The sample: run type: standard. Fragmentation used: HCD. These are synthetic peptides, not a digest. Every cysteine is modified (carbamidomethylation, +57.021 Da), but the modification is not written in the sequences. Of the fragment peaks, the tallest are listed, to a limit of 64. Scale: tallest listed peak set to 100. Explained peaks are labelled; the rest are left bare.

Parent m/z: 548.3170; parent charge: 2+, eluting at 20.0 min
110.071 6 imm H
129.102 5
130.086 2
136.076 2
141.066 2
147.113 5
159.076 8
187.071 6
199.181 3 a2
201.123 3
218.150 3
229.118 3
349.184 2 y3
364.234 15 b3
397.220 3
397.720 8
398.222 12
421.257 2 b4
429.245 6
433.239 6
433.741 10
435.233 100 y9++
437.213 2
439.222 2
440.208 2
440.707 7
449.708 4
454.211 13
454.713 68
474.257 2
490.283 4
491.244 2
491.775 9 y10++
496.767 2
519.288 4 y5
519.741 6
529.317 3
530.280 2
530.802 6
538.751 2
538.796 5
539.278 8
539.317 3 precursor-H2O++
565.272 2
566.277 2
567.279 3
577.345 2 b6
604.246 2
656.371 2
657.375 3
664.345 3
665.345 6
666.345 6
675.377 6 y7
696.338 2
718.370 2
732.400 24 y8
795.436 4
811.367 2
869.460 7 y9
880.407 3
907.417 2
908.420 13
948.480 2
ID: LLHGGVAVSSR (99%)
Elemental formula: C47H82N16O14; Error: -0.2 ppm; Intensity explained: 40%; Bonds covered: 6 of 10; Observed mass: 1094.619 Da; Order not fixed by the main ion series: G5-V6, A7-V8, S9-R11